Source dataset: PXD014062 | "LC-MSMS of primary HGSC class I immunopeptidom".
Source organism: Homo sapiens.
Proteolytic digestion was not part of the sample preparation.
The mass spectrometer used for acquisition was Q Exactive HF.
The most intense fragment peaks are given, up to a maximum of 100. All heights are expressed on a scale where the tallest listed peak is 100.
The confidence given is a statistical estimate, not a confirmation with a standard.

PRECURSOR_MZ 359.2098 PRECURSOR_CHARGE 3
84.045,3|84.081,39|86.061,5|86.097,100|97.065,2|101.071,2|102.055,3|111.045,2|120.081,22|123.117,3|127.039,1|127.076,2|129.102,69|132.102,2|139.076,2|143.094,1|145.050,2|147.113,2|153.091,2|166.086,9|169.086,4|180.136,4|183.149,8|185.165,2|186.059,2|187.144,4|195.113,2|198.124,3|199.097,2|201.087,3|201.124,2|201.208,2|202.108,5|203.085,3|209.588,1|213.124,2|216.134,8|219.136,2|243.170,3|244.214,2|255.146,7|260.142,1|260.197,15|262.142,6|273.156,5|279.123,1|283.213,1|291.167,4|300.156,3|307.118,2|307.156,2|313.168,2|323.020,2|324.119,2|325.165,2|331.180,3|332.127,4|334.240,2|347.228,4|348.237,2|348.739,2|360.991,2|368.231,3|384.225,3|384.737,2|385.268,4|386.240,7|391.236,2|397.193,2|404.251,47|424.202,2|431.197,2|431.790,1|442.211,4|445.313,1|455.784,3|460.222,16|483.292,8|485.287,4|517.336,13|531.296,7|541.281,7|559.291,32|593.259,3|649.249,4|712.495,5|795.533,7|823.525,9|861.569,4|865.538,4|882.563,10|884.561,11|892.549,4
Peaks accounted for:
- 132.10: y1
- 260.20: y2
- 347.23: y3
- 404.25: y4
- 517.34: y5
- 260.14: b2
- 331.18: b3
- 460.22: b4
- 559.29: b5
- 243.17: y2-NH3
- 386.24: y4-H2O
- 313.17: b3-H2O
- 442.21: b4-H2O
- 541.28: b5-H2O
- 531.30: a5
- 255.15: int. GSK-H2O
- 273.16: int. GSK
- 300.16: int. AEV
- 332.13: int. MAE
- 431.20: int. MAEV
- 84.05: Imm-E-H2O
- 84.08: Imm-K-NH3
- 86.10: Imm-L/I
- 102.06: Imm-E
Candidate: KMAEVIGSKL - firm
Modifications: none; Chemical formula: C47H86N12O14S; Share of listed intensity explained: 51%; Bond coverage: 8 of 9; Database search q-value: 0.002; Protein match: Midasin (MDN1, Q9NU22); Measured neutral mass: 1074.608 Da; Stretches of unproven order: K1-M2